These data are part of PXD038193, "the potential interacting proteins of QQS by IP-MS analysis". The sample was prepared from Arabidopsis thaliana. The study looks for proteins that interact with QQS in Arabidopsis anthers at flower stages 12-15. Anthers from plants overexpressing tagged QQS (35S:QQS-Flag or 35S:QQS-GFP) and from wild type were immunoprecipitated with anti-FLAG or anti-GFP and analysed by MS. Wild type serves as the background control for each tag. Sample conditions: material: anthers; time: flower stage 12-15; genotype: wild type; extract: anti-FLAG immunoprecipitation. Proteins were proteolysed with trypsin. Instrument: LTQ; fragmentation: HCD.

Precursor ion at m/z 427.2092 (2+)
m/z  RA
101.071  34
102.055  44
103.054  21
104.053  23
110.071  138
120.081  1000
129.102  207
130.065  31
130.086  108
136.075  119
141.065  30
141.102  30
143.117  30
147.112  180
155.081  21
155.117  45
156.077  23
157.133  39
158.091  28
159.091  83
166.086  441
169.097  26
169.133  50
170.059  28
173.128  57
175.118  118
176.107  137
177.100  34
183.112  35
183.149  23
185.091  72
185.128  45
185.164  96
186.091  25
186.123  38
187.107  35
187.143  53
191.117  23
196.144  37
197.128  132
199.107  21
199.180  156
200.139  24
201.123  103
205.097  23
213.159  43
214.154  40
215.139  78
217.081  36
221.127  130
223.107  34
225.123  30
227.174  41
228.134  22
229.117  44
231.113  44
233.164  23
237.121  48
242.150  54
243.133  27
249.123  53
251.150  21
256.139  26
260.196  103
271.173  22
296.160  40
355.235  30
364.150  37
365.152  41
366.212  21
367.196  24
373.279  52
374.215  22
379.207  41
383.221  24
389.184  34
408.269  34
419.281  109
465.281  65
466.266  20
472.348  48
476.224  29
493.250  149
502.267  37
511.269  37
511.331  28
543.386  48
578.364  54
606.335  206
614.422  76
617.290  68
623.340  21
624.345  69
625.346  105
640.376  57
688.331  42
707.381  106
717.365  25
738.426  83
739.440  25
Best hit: KMELDAF 0.25
Observed mass: 852.404 Da
Explained peaks:
166.086 y(1)
237.121 y(2)
389.184 b(3)
502.267 b(4)
617.290 b(5)
688.331 b(6)
102.055 imm E
104.053 imm M
120.081 imm F